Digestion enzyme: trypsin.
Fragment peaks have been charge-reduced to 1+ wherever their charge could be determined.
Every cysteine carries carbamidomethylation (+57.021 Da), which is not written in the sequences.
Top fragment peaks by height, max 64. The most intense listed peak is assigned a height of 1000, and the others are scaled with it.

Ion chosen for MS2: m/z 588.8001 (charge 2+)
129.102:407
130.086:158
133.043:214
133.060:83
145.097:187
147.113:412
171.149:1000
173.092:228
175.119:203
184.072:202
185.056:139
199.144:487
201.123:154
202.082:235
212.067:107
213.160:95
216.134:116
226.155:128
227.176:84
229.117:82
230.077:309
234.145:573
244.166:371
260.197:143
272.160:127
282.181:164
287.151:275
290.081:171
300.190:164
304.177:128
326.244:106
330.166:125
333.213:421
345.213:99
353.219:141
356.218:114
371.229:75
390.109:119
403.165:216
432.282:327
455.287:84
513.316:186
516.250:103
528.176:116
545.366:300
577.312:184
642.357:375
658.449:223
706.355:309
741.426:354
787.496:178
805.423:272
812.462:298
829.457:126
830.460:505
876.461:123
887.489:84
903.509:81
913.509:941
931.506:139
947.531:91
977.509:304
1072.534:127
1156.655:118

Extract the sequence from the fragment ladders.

For precursor m/z 588.8001 and charge 2+: neutral mass 1175.586 Da.

Take water plus a proton (19.018) as the start and read the y series from the C-terminus:
y1 147.113: +128.095 = K
y2 234.145: +87.032 = S
y3 333.213: +99.068 = V
y4 432.282: +99.069 = V
y5 545.366: +113.084 = L/I
y6 658.449: +113.083 = L/I
y7 787.496: +129.047 = E
y8 947.531: +160.035 = C(+57.02)
What is left from the last y ion to MH+: 229.06 = a gap (could be D + N, in either order)

b series (read from the N-terminus; start 1.007, a proton):
b2 230.077: +229.070 = a gap (could be D + N, in either order)
b3 390.109: +160.032 = C(+57.02)

Reading, N- to C-terminus: (229.070 Da)CELLVVSK (unresolved stretches are given as masses). Read L as L or I.

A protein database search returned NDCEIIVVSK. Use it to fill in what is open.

Gap 229.070 -> ND (229.070)
Whole peptide: calculated 1175.586 Da, measured 1175.586.

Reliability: 99%
Peak labels:
- 129.10: y1-H2O
- 130.09: y1-NH3
- 133.04: C(cam) immonium
- 147.11: y1
- 202.08: a2
- 212.07: b2-H2O
- 216.13: y2-H2O
- 230.08: b2
- 234.15: y2
- 326.24: internal IIV
- 333.21: y3
- 356.22: internal EII
- 390.11: b3
- 403.17: internal CEI
- 432.28: y4
- 455.29: internal EIIV
- 516.25: internal CEII
- 545.37: y5
- 658.45: y6
- 787.50: y7
- 947.53: y8